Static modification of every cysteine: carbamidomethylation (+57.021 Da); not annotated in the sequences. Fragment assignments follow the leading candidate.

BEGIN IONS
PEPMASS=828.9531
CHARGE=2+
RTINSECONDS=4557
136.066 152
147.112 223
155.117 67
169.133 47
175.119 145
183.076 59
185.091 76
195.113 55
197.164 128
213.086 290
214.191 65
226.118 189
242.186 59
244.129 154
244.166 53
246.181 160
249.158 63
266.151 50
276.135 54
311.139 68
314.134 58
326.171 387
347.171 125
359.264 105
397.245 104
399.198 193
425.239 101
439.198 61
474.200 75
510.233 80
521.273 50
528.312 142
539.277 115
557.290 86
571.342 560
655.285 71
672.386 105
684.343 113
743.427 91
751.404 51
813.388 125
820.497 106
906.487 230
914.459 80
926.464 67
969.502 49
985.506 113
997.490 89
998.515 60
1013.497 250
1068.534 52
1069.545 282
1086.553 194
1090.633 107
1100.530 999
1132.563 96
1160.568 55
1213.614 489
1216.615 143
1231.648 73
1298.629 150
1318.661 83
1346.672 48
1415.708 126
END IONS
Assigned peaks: 147.11: y1; 246.18: y2; 359.26: y3; 571.34: y5; 672.39: y6; 743.43: y7; 906.49: y8; 1069.55: y9; 1216.62: y10; 1415.71: y12; 242.19: b2; 751.40: b6; 914.46: b7; 985.51: b8; 1086.55: b9; 1298.63: b11; 1068.53: b9-H2O; 214.19: a2; 314.13: internal-TPD; 326.17: internal-PDL; 347.17: internal-AQF; 425.24: internal-PDLV; 474.20: internal-FYY; 510.23: internal-AQFY
Peptide call: KIAQFYYATPDLVK (prob. 99%)
Calculated mass: 1655.8923 Da; Intensity explained: 41%; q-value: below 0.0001; Protein match: Multifunctional fusion protein (g.33760, A0A1B6GJ23); Protein positions: 95-108; Neutral mass: 1655.892 Da; Order not fixed by the main ion series: K1-I2, A3-Q4, P10-D11

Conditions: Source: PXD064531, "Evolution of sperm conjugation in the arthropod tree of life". The sample: organism: Cuerna striata; material: spermatostyles (pooled from several males); extract: SDS-PAGE gel slice, in-gel tryptic digest; fraction: gel slice 2. Proteins were digested with trypsin. The peptides were measured on Orbitrap Fusion Lumos.